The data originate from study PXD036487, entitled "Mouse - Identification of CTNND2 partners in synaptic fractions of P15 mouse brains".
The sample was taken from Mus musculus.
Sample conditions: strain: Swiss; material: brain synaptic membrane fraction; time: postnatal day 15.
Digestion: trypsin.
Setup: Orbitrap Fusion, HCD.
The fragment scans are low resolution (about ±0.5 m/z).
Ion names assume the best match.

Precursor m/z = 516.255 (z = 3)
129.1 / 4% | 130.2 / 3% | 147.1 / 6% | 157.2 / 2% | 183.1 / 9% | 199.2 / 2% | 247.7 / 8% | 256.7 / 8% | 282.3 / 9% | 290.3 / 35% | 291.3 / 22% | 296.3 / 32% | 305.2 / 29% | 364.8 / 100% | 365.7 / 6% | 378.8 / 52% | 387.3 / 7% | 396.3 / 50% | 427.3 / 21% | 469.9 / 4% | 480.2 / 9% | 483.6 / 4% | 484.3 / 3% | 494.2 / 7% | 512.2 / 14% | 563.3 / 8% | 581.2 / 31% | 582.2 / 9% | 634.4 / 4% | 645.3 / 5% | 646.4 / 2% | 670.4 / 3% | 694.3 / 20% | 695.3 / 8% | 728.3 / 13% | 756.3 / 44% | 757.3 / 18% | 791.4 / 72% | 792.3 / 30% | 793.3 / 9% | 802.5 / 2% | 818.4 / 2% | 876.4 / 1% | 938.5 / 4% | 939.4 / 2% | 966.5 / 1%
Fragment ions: 147.1 is y1 +K; 480.2 is y4 +SMD; 581.2 is y5 +T; 694.3 is y6 +L; 791.4 is y7 +P; 396.3 is y7 2+; 938.5 is y8 +F; 469.9 is y8 2+; 512.2 is b4; 256.7 is b4 2+; 305.2 is b5 2+ +P; 756.3 is b6 +F; 378.8 is b6 2+; 427.3 is b7 2+ +P; 966.5 is b8 +L; 483.6 is b8 2+; 129.1 is y1-H2O; 563.3 is y5-H2O; 387.3 is y7-H2O 2+; 494.2 is b4-H2O; 634.4 is b11-H2O 2+; 728.3 is a6; 582.2 is y5 M+1; 695.3 is y6 M+1; 757.3 is b6 M+1; 792.3 is y7 M+1; 939.4 is y8 M+1
Candidates, best first: {"HRMSPFPLTSMDK": "very high, 99%"}
Modified residues: none | Cleavages seen: 7 of 12 | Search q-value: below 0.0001 | From protein: Gephyrin (Gphn, Q8BUV3)